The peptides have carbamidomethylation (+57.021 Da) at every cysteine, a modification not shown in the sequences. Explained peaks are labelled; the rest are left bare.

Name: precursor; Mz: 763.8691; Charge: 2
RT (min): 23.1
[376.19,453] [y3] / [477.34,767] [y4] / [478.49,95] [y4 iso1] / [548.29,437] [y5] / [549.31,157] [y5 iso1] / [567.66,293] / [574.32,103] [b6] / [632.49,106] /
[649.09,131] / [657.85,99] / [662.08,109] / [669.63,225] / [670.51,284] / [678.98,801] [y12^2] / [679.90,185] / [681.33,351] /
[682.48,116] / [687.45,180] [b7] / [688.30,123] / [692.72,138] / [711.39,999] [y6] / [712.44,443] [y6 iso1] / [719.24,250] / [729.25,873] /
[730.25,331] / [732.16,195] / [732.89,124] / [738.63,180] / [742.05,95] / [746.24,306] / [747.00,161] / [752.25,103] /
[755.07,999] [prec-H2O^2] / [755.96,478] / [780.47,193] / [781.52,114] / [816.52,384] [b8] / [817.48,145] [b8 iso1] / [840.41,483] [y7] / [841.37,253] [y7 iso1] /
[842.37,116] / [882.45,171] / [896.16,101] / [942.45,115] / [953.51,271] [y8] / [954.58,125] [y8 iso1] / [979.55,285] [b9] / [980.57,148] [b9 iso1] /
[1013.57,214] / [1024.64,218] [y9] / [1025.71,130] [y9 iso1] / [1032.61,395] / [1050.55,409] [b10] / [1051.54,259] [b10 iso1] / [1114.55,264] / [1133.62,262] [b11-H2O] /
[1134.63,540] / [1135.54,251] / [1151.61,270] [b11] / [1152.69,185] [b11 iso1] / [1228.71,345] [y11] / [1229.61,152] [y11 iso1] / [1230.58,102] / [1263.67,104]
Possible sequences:
- AVQGM[Oxidation]ALEYATSNR	confident, 99%
Error: +2.7 ppm; Bond coverage: 9 of 13; Order not fixed by the main ion series: A1-V2, G4-M5, S12-R14

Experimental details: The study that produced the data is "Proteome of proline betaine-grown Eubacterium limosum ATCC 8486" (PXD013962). The sample was sourced from Eubacterium limosum. Conditions of this sample: strain: ATCC 8486; material: cells; medium: defined medium with 50 mM proline betaine; treatment: growth substrate proline betaine. Proteins were digested with trypsin. Recorded on Orbitrap Fusion. The fragment scans are low resolution (about ±0.5 m/z).